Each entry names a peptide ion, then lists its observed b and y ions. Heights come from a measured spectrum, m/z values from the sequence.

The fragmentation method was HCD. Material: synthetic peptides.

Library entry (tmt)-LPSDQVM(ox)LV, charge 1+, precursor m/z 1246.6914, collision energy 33
343.254 73 b1
378.206 4 y3
440.307 5 b2
527.339 7 b3
642.366 100 b4
770.425 48 b5
869.493 45 b6
904.444 15 y8
1016.528 16 b7
1129.612 6 b8

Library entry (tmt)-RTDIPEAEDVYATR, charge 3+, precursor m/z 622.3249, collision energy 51
175.119 22 y1
193.639 8 b1(2+)
244.163 6 b2(2+)
276.167 4 y2
301.677 100 b3(2+)
347.204 6 y3
358.219 4 b4(2+)
386.271 5 b1
406.745 4 b5(2+)
471.266 7 b6(2+)
487.319 3 b2
506.785 2 b7(2+)
510.267 8 y4
571.306 1 b8(2+)
602.346 33 b3
609.336 14 y5
628.820 5 b9(2+)
715.430 3 b4
724.362 4 y6
853.405 1 y7
924.442 3 y8
941.525 2 b6
1256.632 1 b9

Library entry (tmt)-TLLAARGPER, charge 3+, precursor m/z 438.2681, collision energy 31
175.119 100 y1
201.111 4 y3(2+)
229.622 3 y4(2+)
304.162 4 y2
307.672 4 y5(2+)
331.218 41 b1
343.191 4 y6(2+)
378.709 6 y7(2+)
401.214 14 y3
428.284 19 b6(2+)
435.251 12 y8(2+)
444.302 93 b2

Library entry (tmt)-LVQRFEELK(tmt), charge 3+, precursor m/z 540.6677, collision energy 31
343.254 33 b1
363.745 67 b4(2+)
376.276 87 y1
437.279 10 b5(2+)
442.323 55 b2
489.360 100 y2
501.800 77 b6(2+)
525.811 9 y6(2+)
566.322 75 b7(2+)
570.381 25 b3
589.840 15 y7(2+)
618.402 97 y3
622.864 20 b8(2+)
639.374 60 y8(2+)
747.445 56 y4
894.513 48 y5

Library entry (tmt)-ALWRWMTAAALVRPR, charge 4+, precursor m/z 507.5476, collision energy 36
175.119 58 y1
264.174 11 y4(2+)
272.172 50 y2
301.207 21 b1
356.235 8 y6(2+)
378.740 50 b4(2+)
391.753 11 y7(2+)
414.291 55 b2
427.272 26 y8(2+)
428.273 11 y3
477.796 63 y9(2+)
527.341 13 y4
537.299 13 b6(2+)
538.633 11 y13(3+)
543.316 82 y10(2+)
576.328 13 y14(3+)
586.006 18 b13(3+)
587.823 21 b7(2+)
600.371 32 b3
618.357 8 b14(3+)
623.342 45 b8(2+)
636.356 82 y11(2+)
640.425 11 y5
658.860 100 b9(2+)
694.379 92 b10(2+)
711.462 13 y6
750.921 16 b11(2+)

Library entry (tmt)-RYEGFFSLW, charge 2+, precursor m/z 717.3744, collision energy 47
205.097 100 y1
318.181 16 y2
368.203 78 b4(2+)
386.271 54 b1
441.737 56 b5(2+)
515.271 17 b6(2+)
549.335 12 b2
678.377 50 b3
699.350 12 y5
735.399 88 b4
882.467 92 b5
1029.536 31 b6

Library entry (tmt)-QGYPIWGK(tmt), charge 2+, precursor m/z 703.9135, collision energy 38
358.229 64 b1
376.276 30 y1
415.250 89 b2
433.297 73 y2
578.314 100 b3
619.377 84 y3
675.366 17 b4
732.461 10 y4
788.450 27 b5
829.513 100 y5
974.530 4 b6
992.577 6 y6
1031.551 4 b7
1049.598 17 y7

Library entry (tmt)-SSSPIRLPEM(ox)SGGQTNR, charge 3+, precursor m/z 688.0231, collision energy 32
175.119 67 y1
289.162 12 y2
317.202 20 b1
390.210 5 y3
404.234 12 b2
429.256 100 b6(2+)
485.798 27 b7(2+)
491.266 73 b3
518.268 2 y4
534.324 2 b8(2+)
546.741 22 y10(2+)
575.290 8 y5
598.845 58 b9(2+)
603.283 5 y11(2+)
632.311 45 y6
672.363 15 b10(2+)
701.403 22 b5
715.879 10 b11(2+)
719.343 32 y7
744.390 10 b12(2+)
772.901 15 b13(2+)
786.402 10 y14(2+)
829.918 5 y15(2+)
836.930 20 b14(2+)
866.378 12 y8
873.434 10 y16(2+)
887.454 8 b15(2+)
944.475 20 b16(2+)
995.421 5 y9
1092.474 25 y10
1205.558 5 y11

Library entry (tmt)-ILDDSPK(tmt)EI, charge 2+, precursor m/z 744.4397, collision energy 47
343.254 100 b1
456.338 25 b2
571.365 53 b3
618.402 11 y3
686.392 90 b4
715.455 43 y4
773.424 18 b5
802.487 25 y5
917.514 6 y6
1032.541 6 y7
1145.625 5 y8

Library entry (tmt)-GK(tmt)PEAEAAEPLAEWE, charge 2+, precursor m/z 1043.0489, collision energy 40
148.060 11 y1
287.192 6 b1
334.140 18 y2
571.335 100 b7(2+)
606.853 74 b8(2+)
644.450 42 b2
671.374 80 b9(2+)
719.901 36 b10(2+)
744.356 1 y6
776.443 5 b11(2+)
870.545 11 b4
941.582 7 b5
1070.625 16 b6
1141.662 14 b7
1212.699 9 b8
1341.741 7 b9

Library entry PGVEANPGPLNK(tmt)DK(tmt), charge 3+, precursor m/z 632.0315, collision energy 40
155.081 100 b2
254.150 36 b3
376.276 47 y1
383.193 26 b4
424.784 4 y3(2+)
454.230 19 b5
481.805 12 y4(2+)
491.303 13 y2
538.347 4 y5(2+)
568.273 4 b6
586.874 40 y6(2+)
615.385 36 y7(2+)
663.911 100 y8(2+)
720.932 6 y9(2+)
756.451 4 y10(2+)
820.972 1 y11(2+)
848.561 6 y3
962.604 10 y4
1075.688 6 y5
1229.762 7 y7
1326.815 5 y8

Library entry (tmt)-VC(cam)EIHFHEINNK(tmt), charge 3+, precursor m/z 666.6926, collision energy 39
329.239 17 b1
376.276 25 y1
434.731 72 b5(2+)
489.269 12 b2
490.319 28 y2
492.277 24 y6(2+)
508.265 15 b6(2+)
565.811 4 y7(2+)
576.795 21 b7(2+)
604.362 68 y3
618.312 90 b3
634.341 4 y8(2+)
641.316 33 b8(2+)
690.883 1 y9(2+)
697.858 5 b9(2+)
717.446 63 y4
731.396 100 b4
754.880 3 b10(2+)
811.901 2 b11(2+)
835.420 2 y11(2+)
846.488 48 y5
868.455 56 b5
983.547 17 y6
1015.523 24 b6
1130.616 5 y7
1152.582 2 b7
1267.674 3 y8

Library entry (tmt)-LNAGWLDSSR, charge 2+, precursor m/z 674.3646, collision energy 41
175.119 78 y1
262.151 10 y2
343.254 48 b1
349.183 100 y3
457.297 28 b2
464.210 9 y4
528.334 17 b3
577.294 7 y5
585.356 53 b4
763.373 4 y6
771.435 28 b5
820.395 9 y7
884.519 7 b6
891.432 12 y8
999.546 16 b7
1005.475 15 y9